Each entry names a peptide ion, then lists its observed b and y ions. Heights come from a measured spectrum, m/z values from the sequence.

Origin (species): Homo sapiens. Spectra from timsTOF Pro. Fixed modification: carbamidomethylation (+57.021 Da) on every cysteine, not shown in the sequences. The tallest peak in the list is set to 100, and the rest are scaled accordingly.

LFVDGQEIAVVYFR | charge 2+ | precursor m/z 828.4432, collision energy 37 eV
261.160	54	b2
322.187	46	y2
360.228	28	b3
475.255	71	b4
485.251	100	y3
532.277	15	b5
584.319	30	y4
660.335	32	b6
683.388	53	y5
754.425	35	y6
867.509	19	y7
902.462	25	b8
996.551	8	y8
1072.567	22	b10
1124.610	32	y9
1171.636	39	b11
1181.631	46	y10
1296.658	35	y11
1395.727	50	y12

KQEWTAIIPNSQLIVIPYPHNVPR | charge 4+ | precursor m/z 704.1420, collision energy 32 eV
360.201	67	y6++
485.283	100	y4
490.259	54	y8++
546.801	61	y9++
596.335	62	y10++
622.342	29	y5
652.877	82	y11++
709.419	49	y12++
719.395	47	y6
744.367	43	b6
755.407	39	b13++
816.965	75	y14++
857.452	47	b7
882.458	11	y7
922.513	76	y16++
970.536	56	b8
979.511	91	y8
1092.595	66	y9
1191.663	42	y10
1268.663	27	b11

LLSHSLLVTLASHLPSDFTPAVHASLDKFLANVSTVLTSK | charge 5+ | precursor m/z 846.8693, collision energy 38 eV
234.145	59	y2
314.207	24	b3
335.193	68	y3
448.277	23	y4
451.266	41	b4
538.298	49	b5
547.345	42	y5
618.372	53	b12++
648.393	12	y6
651.382	21	b6
686.901	56	b13++
735.425	60	y7
743.443	92	b14++
761.927	58	y14++
764.466	28	b7
818.469	51	y15++
834.493	36	y8
835.485	38	b16++
861.985	12	y16++
863.535	32	b8
892.999	76	b17++
897.504	70	y17++
948.536	41	y9
964.583	9	b9
966.033	61	y18++
966.533	20	b18++
1015.568	10	y19++
1017.057	100	b19++
1019.573	42	y10
1051.086	63	y20++
1077.667	50	b10
1099.613	48	y21++
1132.657	39	y11
1148.704	25	b11
1150.636	45	b22++
1223.671	33	y23++
1235.736	29	b12
1279.726	40	y12
1281.184	10	y24++
1324.700	11	y25++
1373.227	34	y26++
1407.821	12	y13
1485.879	27	b14